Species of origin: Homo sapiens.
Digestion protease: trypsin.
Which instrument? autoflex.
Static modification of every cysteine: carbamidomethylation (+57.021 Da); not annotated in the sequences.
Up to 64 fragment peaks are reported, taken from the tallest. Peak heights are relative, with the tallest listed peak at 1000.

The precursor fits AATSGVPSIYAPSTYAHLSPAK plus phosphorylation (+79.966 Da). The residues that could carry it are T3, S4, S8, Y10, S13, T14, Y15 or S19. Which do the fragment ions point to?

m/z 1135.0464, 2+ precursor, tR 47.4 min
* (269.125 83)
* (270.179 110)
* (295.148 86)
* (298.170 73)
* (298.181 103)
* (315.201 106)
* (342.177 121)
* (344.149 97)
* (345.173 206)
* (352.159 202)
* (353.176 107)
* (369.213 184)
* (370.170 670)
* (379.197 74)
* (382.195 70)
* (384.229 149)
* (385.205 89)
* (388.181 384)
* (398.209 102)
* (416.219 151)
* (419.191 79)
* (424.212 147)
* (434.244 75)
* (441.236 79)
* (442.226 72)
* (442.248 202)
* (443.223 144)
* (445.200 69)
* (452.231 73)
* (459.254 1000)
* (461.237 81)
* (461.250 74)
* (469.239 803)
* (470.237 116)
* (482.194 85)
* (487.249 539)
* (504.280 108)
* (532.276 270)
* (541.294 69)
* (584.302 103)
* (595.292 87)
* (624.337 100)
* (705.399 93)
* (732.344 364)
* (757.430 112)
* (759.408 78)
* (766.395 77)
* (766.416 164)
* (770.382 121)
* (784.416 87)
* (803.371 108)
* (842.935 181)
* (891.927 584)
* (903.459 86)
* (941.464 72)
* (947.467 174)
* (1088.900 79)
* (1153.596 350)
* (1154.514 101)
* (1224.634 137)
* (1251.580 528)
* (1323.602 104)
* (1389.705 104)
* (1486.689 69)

S19, not Y15, is consistent with y5 at 595.292, y6 at 732.344 and y7 at 803.371. Putting the modification on S19 matches y5 at 595.292, y6 at 732.344 and y7 at 803.371; putting it on T14 does not. Ion evidence (y5 at 595.292, y6 at 732.344 and y7 at 803.371) fits S19, not S13. The residue carrying it is S19: AATSGVPSIYAPSTYAHLS(+79.97)PAK.

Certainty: 99%
Annotation: {"y3-17": 298.18, "y3": 315.20, "internal TSGV": 345.17, "b5-18": 370.17, "y4-98": 384.23, "b5": 388.18, "internal YAPS": 419.19, "a6": 459.25, "internal PSIY": 461.24, "b6-18": 469.24, "y4": 482.19, "b6": 487.25, "internal PSIYA": 532.28, "b7": 584.30, "y5": 595.29, "y7-98": 705.40, "y6": 732.34, "b9-18": 766.42, "b9": 784.42, "y7": 803.37, "y16-98^2": 842.94, "y16^2": 891.93, "y17^2": 941.46, "b10": 947.47, "y11-98": 1153.60, "y10": 1154.51, "y12-98": 1224.63, "y11": 1251.58}